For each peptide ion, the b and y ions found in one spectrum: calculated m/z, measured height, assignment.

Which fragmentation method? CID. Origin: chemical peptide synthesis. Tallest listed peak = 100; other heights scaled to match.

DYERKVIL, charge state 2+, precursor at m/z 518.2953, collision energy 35
245.186 / 18 y2;
279.098 / 12 b2;
314.729 / 4 y5++;
379.250 / 5 y6++;
396.206 / 20 b6++;
408.140 / 4 b3;
452.748 / 100 b7++;
460.782 / 84 y7++;
472.349 / 4 y4;
564.241 / 4 b4;
628.450 / 13 y5;
692.336 / 17 b5;
757.493 / 8 y6;
791.405 / 33 b6;
904.489 / 7 b7

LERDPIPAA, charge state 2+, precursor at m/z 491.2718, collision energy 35
258.145 / 66 y3;
411.229 / 9 b7++;
446.748 / 24 b8++;
468.282 / 3 y5;
514.262 / 2 b4;
724.399 / 100 b6;
739.410 / 1 y7

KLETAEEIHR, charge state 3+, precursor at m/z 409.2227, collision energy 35
156.593 / 12 y2++;
175.119 / 31 y1;
213.135 / 41 y3++;
242.186 / 5 b2;
272.160 / 4 b5++;
277.656 / 16 y4++;
312.178 / 100 y2;
336.682 / 3 b6++;
342.177 / 15 y5++;
371.229 / 9 b3;
377.696 / 11 y6++;
401.203 / 3 b7++;
425.262 / 66 y3;
428.220 / 31 y7++;
472.277 / 14 b4;
492.741 / 39 y8++;
526.275 / 36 b9++;
543.314 / 32 b5;
549.283 / 97 y9++;
554.305 / 66 y4;
672.356 / 26 b6;
683.347 / 18 y5;
754.384 / 7 y6;
801.399 / 27 b7;
855.432 / 12 y7;
914.483 / 5 b8

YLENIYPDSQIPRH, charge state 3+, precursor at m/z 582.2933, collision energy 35
277.155 / 20 b2;
369.206 / 5 y6++;
406.197 / 6 b3;
409.231 / 29 y3;
475.246 / 43 y8++;
520.240 / 7 b4;
522.315 / 7 y4;
556.778 / 69 y9++;
613.320 / 9 y10++;
633.324 / 20 b5;
650.373 / 2 y5;
670.341 / 24 y11++;
734.863 / 100 y12++;
737.405 / 5 y6;
791.405 / 9 y13++;
795.402 / 3 b13++;
796.388 / 9 b6;
852.432 / 1 y7;
949.485 / 16 y8;
1008.467 / 2 b8;
1112.548 / 2 y9;
1223.558 / 3 b10

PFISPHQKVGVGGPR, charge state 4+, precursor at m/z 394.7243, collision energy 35
136.589 / 2 y2++;
175.119 / 3 y1;
193.611 / 3 y4++;
243.145 / 3 y5++;
245.128 / 23 b2;
257.161 / 1 y8+++;
272.172 / 7 y2;
321.190 / 4 y7++;
329.193 / 10 y3;
340.182 / 17 b6++;
345.533 / 32 y10+++;
358.213 / 5 b3;
364.538 / 4 b10+++;
377.884 / 60 y11+++;
385.238 / 11 y8++;
386.215 / 100 y4;
404.211 / 4 b7++;
406.895 / 23 y12+++;
435.575 / 4 b13+++;
445.245 / 91 b4;
449.267 / 16 y9++;
467.926 / 2 b14+++;
468.259 / 10 b8++;
485.283 / 8 y5;
493.612 / 63 y14+++;
517.793 / 47 b9++;
542.305 / 36 y6;
546.303 / 7 b10++;
566.323 / 35 y11++;
595.838 / 2 b11++;
609.839 / 56 y12++;
641.373 / 7 y7;
666.381 / 5 y13++;
679.356 / 2 b6;
769.468 / 2 y8;
897.526 / 1 y9

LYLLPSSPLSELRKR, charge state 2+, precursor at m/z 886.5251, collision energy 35
277.155 / 41 b2;
303.214 / 5 y2;
390.239 / 48 b3;
459.315 / 8 y3;
499.809 / 5 y8++;
503.323 / 5 b4;
543.325 / 7 y9++;
572.399 / 29 y4;
586.841 / 4 y10++;
600.376 / 3 b5;
635.367 / 93 y11++;
687.408 / 3 b6;
691.909 / 32 y12++;
701.442 / 8 y5;
735.422 / 4 b13++;
748.451 / 30 y13++;
774.440 / 3 b7;
788.474 / 14 y6;
829.983 / 22 y14++;
871.492 / 38 b8;
998.611 / 23 y8;
1085.643 / 7 y9;
1172.675 / 21 y10;
1200.651 / 4 b11;
1269.727 / 100 y11;
1382.811 / 5 y12;
1469.836 / 11 b13;
1495.896 / 3 y13;
1597.931 / 96 b14

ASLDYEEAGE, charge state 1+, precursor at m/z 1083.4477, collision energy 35
387.187 / 2 b4;
405.162 / 1 y4;
534.204 / 5 y5;
550.251 / 3 b5;
679.293 / 18 b6;
697.268 / 8 y6;
808.336 / 45 b7;
812.294 / 3 y7;
879.373 / 100 b8;
925.379 / 12 y8;
936.395 / 52 b9

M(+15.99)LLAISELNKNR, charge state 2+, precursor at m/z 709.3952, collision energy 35
261.127 / 15 b2;
289.162 / 7 y2;
374.211 / 34 b3;
417.257 / 8 y3;
430.733 / 1 y7++;
445.248 / 27 b4;
487.275 / 5 y8++;
522.793 / 8 y9++;
531.300 / 18 y4;
558.332 / 12 b5;
579.336 / 41 y10++;
635.878 / 3 y11++;
644.384 / 19 y5;
645.364 / 7 b6;
773.426 / 19 y6;
774.407 / 9 b7;
860.458 / 100 y7;
887.491 / 4 b8;
973.543 / 54 y8;
1001.534 / 1 b9;
1044.580 / 61 y9;
1129.629 / 3 b10;
1157.664 / 17 y10;
1243.672 / 2 b11

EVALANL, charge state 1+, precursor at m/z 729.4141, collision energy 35
229.118 / 3 b2;
246.145 / 6 y2;
300.155 / 25 b3;
317.182 / 10 y3;
413.239 / 33 b4;
430.266 / 27 y4;
484.277 / 100 b5;
501.303 / 37 y5;
598.320 / 65 b6;
600.372 / 2 y6

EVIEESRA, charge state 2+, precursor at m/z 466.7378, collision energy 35
229.118 / 18 b2;
246.156 / 12 y2;
296.140 / 25 y5++;
333.188 / 78 y3;
342.202 / 9 b3;
352.682 / 76 y6++;
402.217 / 3 y7++;
422.214 / 17 b7++;
462.231 / 26 y4;
471.245 / 1 b4;
591.273 / 100 y5;
600.288 / 5 b5;
687.320 / 4 b6;
704.357 / 42 y6

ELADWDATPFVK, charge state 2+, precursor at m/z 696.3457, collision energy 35
243.134 / 5 b2;
246.181 / 4 y2;
314.171 / 3 b3;
389.211 / 2 y7++;
393.250 / 3 y3;
429.198 / 6 b4;
482.250 / 4 y8++;
490.302 / 100 y4;
539.764 / 3 y9++;
575.282 / 6 y10++;
591.350 / 37 y5;
615.277 / 16 b5;
631.824 / 3 y11++;
662.387 / 33 y6;
730.304 / 7 b6;
777.414 / 67 y7;
801.341 / 10 b7;
902.389 / 27 b8;
963.493 / 34 y8;
1078.520 / 20 y9;
1146.510 / 2 b10;
1149.557 / 24 y10;
1245.579 / 11 b11